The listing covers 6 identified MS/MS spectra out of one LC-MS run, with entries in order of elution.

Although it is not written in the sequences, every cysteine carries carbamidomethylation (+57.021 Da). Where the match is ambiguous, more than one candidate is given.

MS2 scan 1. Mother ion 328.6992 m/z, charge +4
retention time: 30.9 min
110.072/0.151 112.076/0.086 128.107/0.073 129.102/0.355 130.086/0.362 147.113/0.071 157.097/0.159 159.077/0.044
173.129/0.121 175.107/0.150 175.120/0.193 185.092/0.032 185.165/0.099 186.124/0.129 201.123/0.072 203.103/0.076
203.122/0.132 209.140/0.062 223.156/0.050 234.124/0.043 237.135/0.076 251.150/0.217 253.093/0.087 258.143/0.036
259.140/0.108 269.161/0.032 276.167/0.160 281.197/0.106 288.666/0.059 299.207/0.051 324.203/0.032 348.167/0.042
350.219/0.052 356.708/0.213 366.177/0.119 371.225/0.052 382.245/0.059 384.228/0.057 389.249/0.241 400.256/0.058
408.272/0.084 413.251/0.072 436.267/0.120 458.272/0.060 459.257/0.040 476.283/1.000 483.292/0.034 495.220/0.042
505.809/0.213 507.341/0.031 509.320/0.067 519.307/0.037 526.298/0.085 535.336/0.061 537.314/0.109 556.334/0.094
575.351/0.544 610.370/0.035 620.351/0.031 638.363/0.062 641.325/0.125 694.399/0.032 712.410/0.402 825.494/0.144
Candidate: VTTGKLHVSLTR, firm, 99%
Formula: C57H102N18O17
Mass error: +0.5 ppm
Matched intensity: 64%
Fragment annotation: 476.283 is y4, 575.351 is y5, 712.410 is y6, 389.249 is y3, 251.150 is internal-LH, 505.809 is y9^2+, 356.708 is y6^2+, 175.120 is y1, 276.167 is y2, 110.072 is imm H, 175.107 is internal-TT-CO, 825.494 is y7, 186.124 is y3-H2O^2+, 173.129 is a2, 436.267 is internal-GKLH, 259.140 is y2-NH3, 556.334 is y10^2+, 203.103 is internal-TT, 237.135 is internal-HV, 201.123 is b2, 413.251 is y7^2+, 209.140 is internal-HV-CO, 458.272 is y4-H2O, 400.256 is internal-TGKL, 350.219 is internal-LHV, 371.225 is y10^3+, 299.207 is internal-GKL, 223.156 is internal-LH-CO, 159.077 is internal-TG, 459.257 is y4-NH3, 185.092 is internal-TT-H2O, 694.399 is y6-H2O

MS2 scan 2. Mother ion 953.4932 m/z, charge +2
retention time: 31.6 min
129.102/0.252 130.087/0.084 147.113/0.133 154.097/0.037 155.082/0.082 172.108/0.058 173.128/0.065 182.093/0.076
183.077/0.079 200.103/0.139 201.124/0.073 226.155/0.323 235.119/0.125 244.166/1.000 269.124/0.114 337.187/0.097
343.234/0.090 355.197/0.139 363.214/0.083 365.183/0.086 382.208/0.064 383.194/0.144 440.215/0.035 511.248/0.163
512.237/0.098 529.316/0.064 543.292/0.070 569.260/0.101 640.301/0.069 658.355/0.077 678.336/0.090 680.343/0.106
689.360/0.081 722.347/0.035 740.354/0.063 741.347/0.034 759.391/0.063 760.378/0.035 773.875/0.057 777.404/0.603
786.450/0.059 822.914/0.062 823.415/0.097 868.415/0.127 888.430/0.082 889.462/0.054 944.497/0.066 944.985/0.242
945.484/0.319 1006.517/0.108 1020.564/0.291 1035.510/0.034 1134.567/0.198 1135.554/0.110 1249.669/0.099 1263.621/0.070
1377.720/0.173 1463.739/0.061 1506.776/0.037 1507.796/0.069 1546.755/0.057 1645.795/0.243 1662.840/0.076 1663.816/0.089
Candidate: QASLEGATQPHKEWVPK, firm, 99%
Formula: C85H132N24O26
Mass error: -1.4 ppm
Matched intensity: 77%
Fragment annotation: 244.166 is y2, 777.404 is internal-PHKEWV, 226.155 is y2-H2O, 945.484 is precursor-NH3^2+ isotope, 1020.564 is y8, 129.102 is y1-H2O, 1645.795 is b15-NH3, 944.985 is precursor-NH3^2+, 1377.720 is y12, 511.248 is b5-H2O, 383.194 is b4-NH3, 200.103 is b2, 147.113 is y1, 868.415 is b9-H2O, 235.119 is internal-PH, 269.124 is b3-H2O, 569.260 is b6-NH3, 1249.669 is y10, 512.237 is b5-NH3, 823.415 is b15-H2O^2+ isotope, 343.234 is y3, 678.336 is internal-PHKEW, 130.087 is y1-NH3, 363.214 is internal-PHK, 183.077 is b2-NH3, 658.355 is y5, 182.093 is b2-H2O, 201.124 is internal-SL, 543.292 is internal-KEWV, 944.497 is precursor-H2O^2+, 173.128 is internal-SL-CO, 529.316 is y4, 382.208 is b4-H2O, 740.354 is b8-H2O, 822.914 is b15-H2O^2+, 786.450 is y6, 172.108 is a2, 773.875 is b14-NH3^2+, 889.462 is y16^2+, 1506.776 is y13, 741.347 is b8-NH3

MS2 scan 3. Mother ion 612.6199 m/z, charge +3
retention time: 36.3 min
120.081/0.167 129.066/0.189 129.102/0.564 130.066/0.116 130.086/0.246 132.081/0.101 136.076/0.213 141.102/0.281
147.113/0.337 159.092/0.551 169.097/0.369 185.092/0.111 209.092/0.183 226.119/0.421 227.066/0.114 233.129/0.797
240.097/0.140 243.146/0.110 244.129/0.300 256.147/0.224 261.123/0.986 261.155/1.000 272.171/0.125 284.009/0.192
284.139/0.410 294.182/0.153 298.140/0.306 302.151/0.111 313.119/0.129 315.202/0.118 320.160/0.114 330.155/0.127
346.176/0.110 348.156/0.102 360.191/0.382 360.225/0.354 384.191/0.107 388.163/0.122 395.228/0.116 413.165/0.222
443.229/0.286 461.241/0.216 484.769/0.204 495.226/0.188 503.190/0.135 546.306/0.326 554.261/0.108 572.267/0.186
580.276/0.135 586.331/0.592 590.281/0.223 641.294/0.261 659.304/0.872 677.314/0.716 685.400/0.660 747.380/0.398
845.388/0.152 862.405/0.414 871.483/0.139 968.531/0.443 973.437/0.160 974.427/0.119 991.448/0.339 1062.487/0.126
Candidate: PYVTESPAEDSNWVNK, firm, 99%
Formula: C81H118N20O29
Mass error: +0.3 ppm
Matched intensity: 65%
Fragment annotation: 261.155 is y2, 261.123 is b2, 659.304 is b6-H2O, 233.129 is a2, 677.314 is b6, 129.102 is y1-H2O, 159.092 is imm W, 862.405 is y7, 747.380 is y6, 360.191 is b3, 169.097 is internal-PA, 360.225 is y3, 991.448 is y8, 147.113 is y1, 546.306 is y4, 298.140 is internal-PAE, 244.129 is y2-NH3, 443.229 is b4-H2O, 141.102 is internal-PA-CO, 130.086 is y1-NH3, 590.281 is b5, 413.165 is internal-PAED, 461.241 is b4, 136.076 is imm Y, 572.267 is b5-H2O, 973.437 is y8-H2O, 503.190 is internal-DSNW, 580.276 is y10^2+, 1062.487 is y9, 388.163 is internal-SNW, 185.092 is internal-SP, 243.146 is y2-H2O

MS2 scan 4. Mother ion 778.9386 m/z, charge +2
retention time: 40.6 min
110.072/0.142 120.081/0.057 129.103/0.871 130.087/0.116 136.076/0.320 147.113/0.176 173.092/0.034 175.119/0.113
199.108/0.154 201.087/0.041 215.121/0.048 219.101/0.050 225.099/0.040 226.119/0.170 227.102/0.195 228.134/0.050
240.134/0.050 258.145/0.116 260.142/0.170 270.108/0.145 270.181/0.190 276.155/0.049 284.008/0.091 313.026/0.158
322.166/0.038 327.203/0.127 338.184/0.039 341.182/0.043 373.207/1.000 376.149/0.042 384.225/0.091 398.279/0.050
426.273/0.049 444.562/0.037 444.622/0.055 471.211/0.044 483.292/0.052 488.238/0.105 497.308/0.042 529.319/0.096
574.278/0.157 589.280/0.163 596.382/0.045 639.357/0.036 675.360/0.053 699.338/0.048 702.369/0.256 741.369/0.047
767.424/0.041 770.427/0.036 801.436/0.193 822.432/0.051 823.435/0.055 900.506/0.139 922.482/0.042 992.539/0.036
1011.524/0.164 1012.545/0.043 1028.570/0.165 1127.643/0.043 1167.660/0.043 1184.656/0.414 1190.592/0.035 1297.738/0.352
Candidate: MKLGVQVVITDPEK, firm, 99%
Formula: C69H121N17O21S
Mass error: -1.1 ppm
Matched intensity: 70%
Fragment annotation: 373.207 is y3, 129.103 is y1-H2O, 1184.656 is b11, 1297.738 is y12, 702.369 is y6, 227.102 is internal-PE, 801.436 is y7, 270.181 is internal-LGV, 147.113 is y1, 260.142 is b2, 1028.570 is y9, 1011.524 is y9-NH3, 589.280 is y5, 199.108 is internal-PE-CO, 900.506 is y8, 327.203 is internal-VQV, 258.145 is y2-H2O, 130.087 is y1-NH3, 488.238 is y4, 529.319 is b5, 384.225 is internal-GVQV, 398.279 is internal-KLGV, 228.134 is internal-VQ, 276.155 is y2, 426.273 is internal-VQVV, 471.211 is y4-NH3, 1127.643 is y10, 1167.660 is b11-NH3, 639.357 is b6-H2O, 770.427 is precursor-NH3^2+

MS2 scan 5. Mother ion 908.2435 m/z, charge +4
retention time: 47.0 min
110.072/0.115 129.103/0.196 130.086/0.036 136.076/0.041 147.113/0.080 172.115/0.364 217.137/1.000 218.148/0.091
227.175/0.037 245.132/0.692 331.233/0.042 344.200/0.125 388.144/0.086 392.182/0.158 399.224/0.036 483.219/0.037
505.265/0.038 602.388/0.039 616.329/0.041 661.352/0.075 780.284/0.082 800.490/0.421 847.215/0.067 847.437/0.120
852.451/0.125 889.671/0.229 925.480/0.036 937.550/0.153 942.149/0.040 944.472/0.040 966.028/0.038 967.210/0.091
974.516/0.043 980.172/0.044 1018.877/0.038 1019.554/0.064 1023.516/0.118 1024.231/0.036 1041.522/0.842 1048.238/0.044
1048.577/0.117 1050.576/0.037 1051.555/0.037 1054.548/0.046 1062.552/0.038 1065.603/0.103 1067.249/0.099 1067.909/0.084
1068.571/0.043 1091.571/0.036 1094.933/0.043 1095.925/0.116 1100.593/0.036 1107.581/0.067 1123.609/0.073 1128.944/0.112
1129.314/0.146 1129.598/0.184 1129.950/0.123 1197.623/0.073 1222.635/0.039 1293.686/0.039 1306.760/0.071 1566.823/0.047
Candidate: MLVSGAGDIKLTKDGNVLLHEMQIQHPTASLIAK isolated at M+1, good, 85% or something else, speculative, 15%
Formula: C159H270N44O48S2
Matched intensity: 50%
Fragment annotation: 217.137 is a2, 245.132 is b2, 800.490 is y8, 129.103 is y1-H2O, 937.550 is y9, 344.200 is b3, 852.451 is y15^2+, 1048.577 is y10-NH3, 1095.925 is y31^3+, 110.072 is imm H, 1128.944 is y32^3+, 1065.603 is y10, 218.148 is y2, 147.113 is y1, 1306.760 is y12, 1566.823 is y14, 1068.571 is b11-NH3, 331.233 is y3, 602.388 is y6, 1062.552 is b30^3+, 227.175 is internal-LL, 1024.231 is y28^3+, 130.086 is y1-NH3, 1100.593 is y20^2+

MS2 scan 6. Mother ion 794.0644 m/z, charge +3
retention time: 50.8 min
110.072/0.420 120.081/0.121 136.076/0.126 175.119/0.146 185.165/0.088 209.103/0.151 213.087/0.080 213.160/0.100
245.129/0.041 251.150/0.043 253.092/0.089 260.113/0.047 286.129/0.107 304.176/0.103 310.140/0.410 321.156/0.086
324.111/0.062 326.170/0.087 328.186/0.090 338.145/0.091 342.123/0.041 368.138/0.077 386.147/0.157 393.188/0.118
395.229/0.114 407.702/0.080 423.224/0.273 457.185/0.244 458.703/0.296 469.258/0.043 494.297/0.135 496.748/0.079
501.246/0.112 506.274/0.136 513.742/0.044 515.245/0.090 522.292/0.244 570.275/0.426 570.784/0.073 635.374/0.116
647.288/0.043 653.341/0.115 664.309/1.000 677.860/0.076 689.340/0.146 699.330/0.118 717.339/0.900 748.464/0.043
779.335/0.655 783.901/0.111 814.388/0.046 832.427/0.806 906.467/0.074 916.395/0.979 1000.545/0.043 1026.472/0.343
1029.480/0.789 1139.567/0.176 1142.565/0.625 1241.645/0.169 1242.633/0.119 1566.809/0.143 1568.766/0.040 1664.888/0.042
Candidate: M(+15.99)THALFPPDLVILHDYYYR, firm, 99%
Formula: C113H162N26O29S
Mass error: -0.3 ppm
Matched intensity: 90%
Fragment annotation: 664.309 is y4, 916.395 is y6, 717.339 is b6, 832.427 is y13^2+, 1029.480 is y7, 779.335 is y5, 1142.565 is y8, 570.275 is b5, 110.072 is imm H, 310.140 is internal-PPD, 1026.472 is b9, 458.703 is y6^2+, 423.224 is internal-PPDL, 457.185 is b4, 522.292 is internal-PPDLV, 1139.567 is b10, 1241.645 is y9, 386.147 is b3, 209.103 is internal-HA, 175.119 is y1, 1566.809 is y12, 506.274 is b5-CH4SO, 136.076 is imm Y, 120.081 is imm F, 699.330 is b6-H2O, 393.188 is b4-CH4SO, 635.374 is internal-PPDLVI, 653.341 is b6-CH4SO, 501.246 is y3, 783.901 is y12^2+, 213.160 is internal-LV, 328.186 is internal-DLV, 515.245 is y7^2+, 253.092 is internal-HD, 185.165 is internal-LV-CO, 326.170 is internal-PDL, 321.156 is y2-NH3, 407.702 is b7^2+, 213.087 is internal-PD, 368.138 is b3-H2O, 677.860 is y10^2+, 814.388 is b7, 513.742 is b9^2+, 251.150 is internal-LH, 469.258 is internal-HALF, 647.288 is y4-NH3, 245.129 is internal-FP

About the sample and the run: Source species: Homo sapiens. enzyme=trypsin. Peptide fragmentation: HCD.